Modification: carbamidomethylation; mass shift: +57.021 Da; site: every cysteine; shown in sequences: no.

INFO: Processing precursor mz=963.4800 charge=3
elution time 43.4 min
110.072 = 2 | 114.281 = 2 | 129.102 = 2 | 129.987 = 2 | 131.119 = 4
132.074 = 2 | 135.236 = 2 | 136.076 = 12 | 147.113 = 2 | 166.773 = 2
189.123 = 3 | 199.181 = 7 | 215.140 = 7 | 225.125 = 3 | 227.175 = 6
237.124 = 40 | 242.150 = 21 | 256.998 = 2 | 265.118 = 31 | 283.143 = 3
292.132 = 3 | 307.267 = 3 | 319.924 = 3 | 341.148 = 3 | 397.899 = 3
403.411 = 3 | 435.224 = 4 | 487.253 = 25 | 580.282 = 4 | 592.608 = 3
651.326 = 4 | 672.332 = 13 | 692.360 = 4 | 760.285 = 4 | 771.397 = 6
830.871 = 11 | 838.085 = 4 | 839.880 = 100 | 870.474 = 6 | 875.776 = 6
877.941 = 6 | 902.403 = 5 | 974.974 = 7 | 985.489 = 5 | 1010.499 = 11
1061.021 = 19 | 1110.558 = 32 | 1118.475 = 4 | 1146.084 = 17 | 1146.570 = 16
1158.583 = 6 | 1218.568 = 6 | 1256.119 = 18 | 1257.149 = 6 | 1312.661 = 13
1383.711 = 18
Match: TYLGYAVTAGHFSHPSTIDVVGGAPQDK 99%
Calculated mass: 2887.4141 Da | Precursor mass error: +1.4 ppm | Cleavages seen: 16 of 27 | Protein: Integrin alpha-9 (ITGA9, Q13797) | Protein positions: 245-272 | Species: Homo sapiens | Precursor neutral mass: 2887.418 Da
Fragment ions:
immonium H 110.072
y1-H2O 129.102
immonium Y 136.076
y1 147.113
internal TI 215.140
a2 237.124
b2 265.118
internal GGAP 283.143
internal GYA 292.132
internal PQD 341.148
b4 435.224
y4 487.253
b5-H2O 580.282
y7 672.332
y14^2 692.360
y8 771.397
y9 870.474
y17^2 877.941
y19^2 974.974
y10 985.489
y20^2 1010.499
y21^2 1061.021
y22^2 1110.558
y23^2 1146.084
y25^2 1256.119
y26^2 1312.661
y14 1383.711

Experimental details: Derived from Homo sapiens. Spectra were acquired by HCD fragmentation.